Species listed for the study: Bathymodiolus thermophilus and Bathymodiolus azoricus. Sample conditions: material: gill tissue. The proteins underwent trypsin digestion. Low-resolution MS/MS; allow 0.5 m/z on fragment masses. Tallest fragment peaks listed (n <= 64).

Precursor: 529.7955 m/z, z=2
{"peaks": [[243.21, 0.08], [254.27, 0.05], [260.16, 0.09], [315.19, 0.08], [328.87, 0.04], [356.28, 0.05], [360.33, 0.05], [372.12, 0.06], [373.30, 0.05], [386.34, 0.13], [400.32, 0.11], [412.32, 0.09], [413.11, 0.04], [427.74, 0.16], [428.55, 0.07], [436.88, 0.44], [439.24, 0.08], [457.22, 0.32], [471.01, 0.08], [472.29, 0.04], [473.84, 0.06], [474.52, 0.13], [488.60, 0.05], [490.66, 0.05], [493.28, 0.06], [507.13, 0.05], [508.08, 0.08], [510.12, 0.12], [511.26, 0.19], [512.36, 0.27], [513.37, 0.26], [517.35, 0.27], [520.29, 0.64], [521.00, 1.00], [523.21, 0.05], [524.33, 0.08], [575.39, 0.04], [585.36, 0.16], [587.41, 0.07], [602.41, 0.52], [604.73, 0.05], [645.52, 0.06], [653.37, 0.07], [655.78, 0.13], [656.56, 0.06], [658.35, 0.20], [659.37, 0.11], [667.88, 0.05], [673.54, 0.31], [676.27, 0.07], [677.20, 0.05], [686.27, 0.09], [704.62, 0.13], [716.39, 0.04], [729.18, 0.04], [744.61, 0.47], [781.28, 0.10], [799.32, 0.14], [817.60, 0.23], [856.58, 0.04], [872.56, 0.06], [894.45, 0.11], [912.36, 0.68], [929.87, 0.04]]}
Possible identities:
1. DAQAAAGTLIK: 99%
Modified residues: none | Theoretical neutral mass: 1057.5768 Da | Precursor error: -0.3 ppm | Share of listed intensity explained: 53% | Backbone bonds with an ion: 8 of 10
Labelled peaks: [(260.16, "y2"), (474.52, "y4"), (602.41, "y6"), (673.54, "y7"), (744.61, "y8"), (872.56, "y9"), (436.88, "y9 2+"), (315.19, "b3"), (386.34, "b4"), (457.22, "b5"), (585.36, "b7"), (686.27, "b8"), (799.32, "b9"), (912.36, "b10"), (243.21, "y2-NH3"), (356.28, "y3-NH3"), (439.24, "b5-H2O"), (511.26, "b6-NH3"), (894.45, "b10-H2O"), (521.00, "precursor-H2O 2+")]